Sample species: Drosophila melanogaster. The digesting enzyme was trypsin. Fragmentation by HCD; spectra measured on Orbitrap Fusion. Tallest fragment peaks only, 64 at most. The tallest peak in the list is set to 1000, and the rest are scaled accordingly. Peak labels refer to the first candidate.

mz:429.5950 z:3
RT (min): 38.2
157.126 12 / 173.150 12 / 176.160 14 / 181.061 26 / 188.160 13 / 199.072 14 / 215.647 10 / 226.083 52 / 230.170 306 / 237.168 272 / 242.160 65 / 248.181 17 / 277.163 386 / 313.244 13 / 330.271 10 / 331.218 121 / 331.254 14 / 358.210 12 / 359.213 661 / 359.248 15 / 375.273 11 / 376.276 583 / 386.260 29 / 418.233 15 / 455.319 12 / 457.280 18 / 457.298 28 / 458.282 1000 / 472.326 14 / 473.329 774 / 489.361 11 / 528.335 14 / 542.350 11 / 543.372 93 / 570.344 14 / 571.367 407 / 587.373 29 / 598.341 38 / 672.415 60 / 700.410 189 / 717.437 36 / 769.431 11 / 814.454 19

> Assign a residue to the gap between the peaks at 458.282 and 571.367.
For a gap of 113.085, the match is leucine or isoleucine (L/I), with residue mass 113.084.

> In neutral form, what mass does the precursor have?
That works out to 1285.763 Da: (m/z − 1.00728) × 3.

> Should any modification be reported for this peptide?
Yes, the peptide is modified: a TMT 6/10/11-plex tag on the N-terminus and a TMT 6/10/11-plex tag on K7.

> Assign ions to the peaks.
376.276 = y1 +K[TMT6plex] | 473.329 = y2 +P | 237.168 = y2++ | 587.373 = y3 +N | 359.213 = b1 +[TMT6plex]-E | 458.282 = b2 +V | 571.367 = b3 +I | 700.410 = b4 +E | 814.454 = b5 +N | 359.248 = y1-NH3 | 455.319 = y2-H2O | 570.344 = y3-NH3 | 331.218 = a1 | 543.372 = a3 | 672.415 = a4 | 230.170 = tag ion

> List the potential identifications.
[TMT6plex]-EVIENPK[TMT6plex]
Certainty: 95%
Runners-up: -

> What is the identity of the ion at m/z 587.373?
The ion at m/z 587.373 is y3, corresponding to the last 3 residues (NPK), charge 1+.

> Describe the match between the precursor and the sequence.
Referenced to the computed m/z of 429.5955, the error is -1.2 ppm.

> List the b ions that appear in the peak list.
b1, b2, b3, b4 and b5.